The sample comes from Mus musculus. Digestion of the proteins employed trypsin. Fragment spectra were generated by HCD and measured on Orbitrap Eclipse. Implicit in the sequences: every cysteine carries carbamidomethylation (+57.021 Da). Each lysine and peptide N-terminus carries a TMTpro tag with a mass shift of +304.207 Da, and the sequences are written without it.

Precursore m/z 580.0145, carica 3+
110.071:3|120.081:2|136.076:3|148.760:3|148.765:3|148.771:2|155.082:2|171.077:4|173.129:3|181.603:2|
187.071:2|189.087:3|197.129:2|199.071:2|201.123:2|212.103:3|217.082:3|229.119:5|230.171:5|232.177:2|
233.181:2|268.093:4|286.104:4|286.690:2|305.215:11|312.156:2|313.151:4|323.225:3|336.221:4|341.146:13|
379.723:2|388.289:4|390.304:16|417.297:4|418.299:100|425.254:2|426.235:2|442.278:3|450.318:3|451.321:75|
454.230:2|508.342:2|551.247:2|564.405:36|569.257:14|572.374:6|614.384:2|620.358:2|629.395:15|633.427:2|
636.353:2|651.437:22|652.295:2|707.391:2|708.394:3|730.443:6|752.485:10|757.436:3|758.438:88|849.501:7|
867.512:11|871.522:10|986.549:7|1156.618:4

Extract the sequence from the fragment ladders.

Given a precursor m/z of 580.0145 and a charge of 3+, the neutral mass equals 1737.022 Da.

y-ion ladder, read starting at the C-terminus, from H2O plus a proton (19.018):
y1 451.321: +432.303 = K(+304.21)
y2 564.405: +113.084 = L/I
y3 651.437: +87.032 = S
y4 752.485: +101.048 = T
y5 867.512: +115.027 = D
From the final y ion to the whole peptide (MH+): 870.52 = a stretch that the mass alone does not identify

Start at 1.007 (a proton) and follow the b series from the N-terminus:
b1 418.299: +417.292 = L/I with the terminal +304.21
b3 572.374: +154.075 = a gap (could be G + P, in either order)
b4 629.395: +57.021 = G
b5 758.438: +129.043 = E
b6 871.522: +113.084 = L/I
b7 986.549: +115.027 = D

These singly charged ions give only part of the sequence: L[gap 154.075]GELDTSLK. L is written for L/I.

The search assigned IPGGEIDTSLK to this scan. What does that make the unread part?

- PG: calculated 154.074, observed 154.075
Peptide mass: 1737.017 Da (calculated).

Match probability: 0.99
Peak labels: 418.299: b1, 758.438: b5, 451.321: y1, 564.405: y2, 651.437: y3, 390.304: a1, 629.395: b4, 569.257: int PGGEID, 341.146: int PGGE, 867.512: y5, 305.215: tag ion, 752.485: y4, 871.522: b6, 849.501: y5-H2O, 986.549: b7, 730.443: a5, 572.374: b3, 229.119: int ID, 1156.618: b9-H2O, 171.077: int TS-H2O, 173.129: int SL-CO, 212.103: int PGG, 217.082: int DT, 189.087: int TS, 199.071: int DT-H2O, 187.071: int GE, 155.082: int PG, 454.230: int PGGEI, 633.427: y3-H2O, 425.254: y5-H2O^2+, 201.123: int SL